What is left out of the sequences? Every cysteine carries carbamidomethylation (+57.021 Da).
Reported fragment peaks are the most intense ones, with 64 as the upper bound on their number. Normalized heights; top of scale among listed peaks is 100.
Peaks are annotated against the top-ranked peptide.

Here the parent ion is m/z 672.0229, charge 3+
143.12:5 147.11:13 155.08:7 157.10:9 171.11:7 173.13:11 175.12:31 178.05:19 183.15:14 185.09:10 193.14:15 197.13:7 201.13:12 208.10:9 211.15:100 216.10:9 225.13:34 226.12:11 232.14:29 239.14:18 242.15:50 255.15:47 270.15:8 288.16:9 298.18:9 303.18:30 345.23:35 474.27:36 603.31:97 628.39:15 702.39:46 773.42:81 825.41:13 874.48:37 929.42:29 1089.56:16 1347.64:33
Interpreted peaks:
211.15	int PI
603.31	y(5)+
773.42	y(7)+
242.15	b(2)+
702.39	y(6)+
874.48	y(8)+
474.27	y(4)+
345.23	y(3)+
225.13	b(2)-NH3+
1347.64	y(12)+
175.12	y(1)+
232.14	y(2)+
1089.56	y(10)+
183.15	int PI-CO
185.09	int SP
298.18	int SPI
216.10	int QS
157.10	int SP-CO
171.11	int AV
143.12	int AV-CO
Peptide: LQSPIKEENTTAVEEIGR (prob. 0.99)
Molecular formula: C85H144N24O32 | Precursor error: +4.5 ppm | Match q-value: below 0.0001 | From protein: MAP3K12-binding inhibitory protein 1 (MBIP, Q9NS73) | Location: 89-106 | Species: Homo sapiens | Precursor neutral mass: 2013.047 Da | Order not shown by the fragments: L1-Q2, S3-K6, N9-T10

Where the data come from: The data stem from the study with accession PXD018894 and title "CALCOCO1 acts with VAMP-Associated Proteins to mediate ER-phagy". Organism: Homo sapiens. The protease here was trypsin. How were the spectra acquired? On Q Exactive, using HCD.